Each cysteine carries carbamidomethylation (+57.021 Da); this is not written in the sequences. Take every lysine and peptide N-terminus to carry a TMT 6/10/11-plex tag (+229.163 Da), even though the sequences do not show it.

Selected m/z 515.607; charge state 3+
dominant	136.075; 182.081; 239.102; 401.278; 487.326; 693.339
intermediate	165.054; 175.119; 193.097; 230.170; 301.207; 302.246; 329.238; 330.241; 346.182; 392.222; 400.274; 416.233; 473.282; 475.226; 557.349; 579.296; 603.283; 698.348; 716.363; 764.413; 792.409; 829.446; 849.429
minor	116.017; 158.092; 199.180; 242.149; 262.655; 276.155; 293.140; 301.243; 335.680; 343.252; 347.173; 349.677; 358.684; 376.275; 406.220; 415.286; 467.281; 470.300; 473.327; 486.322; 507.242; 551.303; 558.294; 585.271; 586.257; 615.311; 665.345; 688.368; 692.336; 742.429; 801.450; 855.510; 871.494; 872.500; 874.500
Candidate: APCGTLLQEGNR
How sure: 0.99
Modified residues: only the fixed ones; Chemical formula: C61[13C]4H110N19[15N]O21S; Theoretical neutral mass: 1543.7980 Da; Measured neutral mass: 1543.799 Da; Residues whose order the peaks leave open: P2-C3, G10-N11
Marked peaks: 175.119: y1 | 346.182: y3 | 475.226: y4 | 603.283: y5 | 358.684: y6^2+ | 301.207: b1 | 558.294: b3 | 615.311: b4 | 716.363: b5 | 829.446: b6 | 158.092: y1-NH3 | 585.271: y5-H2O | 586.257: y5-NH3 | 293.140: y5-H2O^2+ | 406.220: y7-H2O^2+ | 698.348: b5-H2O | 688.368: a5 | 801.450: a6 | 230.170: tag ion

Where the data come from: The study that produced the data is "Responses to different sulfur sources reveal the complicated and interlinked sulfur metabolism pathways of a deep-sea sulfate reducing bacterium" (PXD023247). The sample material stems from Oceanidesulfovibrio marinus. Proteolytic enzyme: trypsin. Tandem mass spectra were obtained on Q Exactive Plus by means of HCD fragmentation.